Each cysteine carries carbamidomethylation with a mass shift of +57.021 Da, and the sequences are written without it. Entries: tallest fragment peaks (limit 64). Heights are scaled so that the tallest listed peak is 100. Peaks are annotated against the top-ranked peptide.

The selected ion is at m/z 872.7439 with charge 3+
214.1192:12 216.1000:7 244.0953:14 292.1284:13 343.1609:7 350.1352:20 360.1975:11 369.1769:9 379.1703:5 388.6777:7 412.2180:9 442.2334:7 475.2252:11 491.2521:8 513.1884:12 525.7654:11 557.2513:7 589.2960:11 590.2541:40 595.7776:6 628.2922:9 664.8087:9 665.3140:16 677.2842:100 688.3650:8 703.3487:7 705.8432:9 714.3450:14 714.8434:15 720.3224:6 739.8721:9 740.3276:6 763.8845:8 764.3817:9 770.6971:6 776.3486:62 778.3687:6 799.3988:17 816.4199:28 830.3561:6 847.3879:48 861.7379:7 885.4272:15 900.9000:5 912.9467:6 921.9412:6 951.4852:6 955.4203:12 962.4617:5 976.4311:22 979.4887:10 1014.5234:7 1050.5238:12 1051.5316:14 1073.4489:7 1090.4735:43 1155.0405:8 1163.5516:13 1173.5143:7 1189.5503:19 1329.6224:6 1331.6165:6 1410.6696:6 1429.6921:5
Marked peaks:
360.1975,y3 +ANR
475.2252,y4 +D
590.2541,y5 +D
677.2842,y6 +S
776.3486,y7 +V
388.6777,y7^2+
847.3879,y8 +A
976.4311,y9 +E
1090.4735,y10 +N
1189.5503,y11 +V
900.9000,y16^2+
292.1284,b2 +QY
589.2960,b5 +PSL
703.3487,b6 +N
816.4199,b7 +L
979.4887,b8 +Y
1050.5238,b9 +A
830.3561,y8-17
1073.4489,y10-17
799.3988,b7-17
962.4617,b8-17
1410.6696,b12-17
951.4852,a8
214.1192,int VN
343.1609,int VNE
350.1352,int AYD
412.2180,int PSLN
688.3650,int PSLNLY
1051.5316,b9 isotope
What it could be:
#1 QYPSLNLYAYDVVNEAVSDDANR | 0.99
Modified residues: none | Formula: C114H170N30O41 | Error: -1.6 ppm | Intensity explained: 65% | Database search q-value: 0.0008 | Observed mass: 2615.210 Da

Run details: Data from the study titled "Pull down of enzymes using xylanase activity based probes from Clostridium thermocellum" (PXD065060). The origin of the sample is Acetivibrio thermocellus DSM 2360. Sample details: strain: DSM 2360; material: secretome; medium: MTC medium with cellobiose. Proteolysis was carried out with trypsin. Measurements were performed with timsTOF HT as the instrument.